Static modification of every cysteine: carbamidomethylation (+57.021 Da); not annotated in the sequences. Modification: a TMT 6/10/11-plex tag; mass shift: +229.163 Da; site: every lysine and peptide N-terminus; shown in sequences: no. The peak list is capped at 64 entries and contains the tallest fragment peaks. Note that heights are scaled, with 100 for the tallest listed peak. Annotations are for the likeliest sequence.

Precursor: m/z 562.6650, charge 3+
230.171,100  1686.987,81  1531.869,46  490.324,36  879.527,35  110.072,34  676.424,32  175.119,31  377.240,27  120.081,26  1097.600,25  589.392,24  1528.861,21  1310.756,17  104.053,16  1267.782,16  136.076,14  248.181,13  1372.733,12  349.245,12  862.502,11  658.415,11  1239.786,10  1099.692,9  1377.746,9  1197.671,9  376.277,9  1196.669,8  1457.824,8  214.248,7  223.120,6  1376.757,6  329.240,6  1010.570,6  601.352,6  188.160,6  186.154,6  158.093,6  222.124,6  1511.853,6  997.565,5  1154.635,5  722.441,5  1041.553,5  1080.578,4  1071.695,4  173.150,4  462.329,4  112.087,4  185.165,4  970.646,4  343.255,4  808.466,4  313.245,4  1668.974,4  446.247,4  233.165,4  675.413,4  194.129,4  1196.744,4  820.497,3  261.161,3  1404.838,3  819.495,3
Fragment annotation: 104.053 imm. M | 112.087 imm. R-17 | 120.081 imm. F | 136.076 imm. Y | 158.093 y1-17 | 175.119 y1 | 230.171 cleaved tag | 349.245 a1 | 377.240 b1 | 462.329 a2 | 490.324 b2 | 589.392 b3 | 658.415 b4-18 | 676.424 b4 | 862.502 y5-17 | 879.527 y5 | 1010.570 y6 | 1080.578 y7-17 | 1097.600 y7 | 1196.669 y8 | 1197.671 y8 13C
Candidates, best first:
1. FLVSMPSKYR (99%)
Chemical formula: C73[13C]8H130N16[15N]2O18S; Share of listed intensity explained: 51%; Protein: Probable RNA-binding protein EIF1AD (EIF1AD, Q8N9N8); Residues: 49-58; Taxon: Homo sapiens; Precursor neutral mass: 1684.973 Da

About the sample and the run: Source species: Homo sapiens. Experimental condition: strain: iPSC line with NKX2-1 GFP and SFTPC tdTomato reporters; material: iPSC-derived alveolar epithelial type 2 cells; genotype: doxycycline-inducible KRAS G12D in AAVS1; extract: whole proteome; tmt mix: doxycycline vs vehicle. The digestion used trypsin. Spectra from Q Exactive HF-X. Charge deconvolution was applied to those fragments whose charge was readable.